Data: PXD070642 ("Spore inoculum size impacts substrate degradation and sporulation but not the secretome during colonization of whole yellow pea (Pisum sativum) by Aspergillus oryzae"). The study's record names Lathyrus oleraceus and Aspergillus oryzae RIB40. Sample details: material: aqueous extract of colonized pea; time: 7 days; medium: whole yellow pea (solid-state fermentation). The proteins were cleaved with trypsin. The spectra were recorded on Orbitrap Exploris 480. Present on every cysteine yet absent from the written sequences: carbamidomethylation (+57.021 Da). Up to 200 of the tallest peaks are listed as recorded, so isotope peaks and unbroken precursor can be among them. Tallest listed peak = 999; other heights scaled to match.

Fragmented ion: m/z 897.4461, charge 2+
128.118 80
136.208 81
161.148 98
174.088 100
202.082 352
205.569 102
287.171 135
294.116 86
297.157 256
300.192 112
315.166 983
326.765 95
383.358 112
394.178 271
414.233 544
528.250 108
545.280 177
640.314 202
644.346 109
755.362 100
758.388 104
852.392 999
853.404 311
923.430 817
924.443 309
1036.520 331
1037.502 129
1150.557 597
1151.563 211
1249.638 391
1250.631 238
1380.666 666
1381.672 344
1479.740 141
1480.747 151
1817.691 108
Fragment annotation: 394.178 -> y(3) | 640.314 -> y(5) | 852.392 -> y(7) | 923.430 -> y(8) | 1036.520 -> y(9) | 1150.557 -> y(10) | 1249.638 -> y(11) | 1380.666 -> y(12) | 1479.740 -> y(13) | 202.082 -> b(2) | 315.166 -> b(3) | 414.233 -> b(4) | 545.280 -> b(5) | 644.346 -> b(6) | 758.388 -> b(7) | 297.157 -> b(3)-H2O | 528.250 -> b(5)-NH3 | 174.088 -> a(2) | 287.171 -> a(3) | 300.192 -> SLV internal | 1151.563 -> y(10) M+1 | 1250.631 -> y(11) M+1 | 1381.672 -> y(12) M+1 | 1480.747 -> y(13) M+1
Ranked matches: {"NSLVMVNIAPDFVSCK": 0.99}
Calculated monoisotopic mass: 1792.8852 Da
Error: -4.2 ppm
Share of listed intensity explained: 84%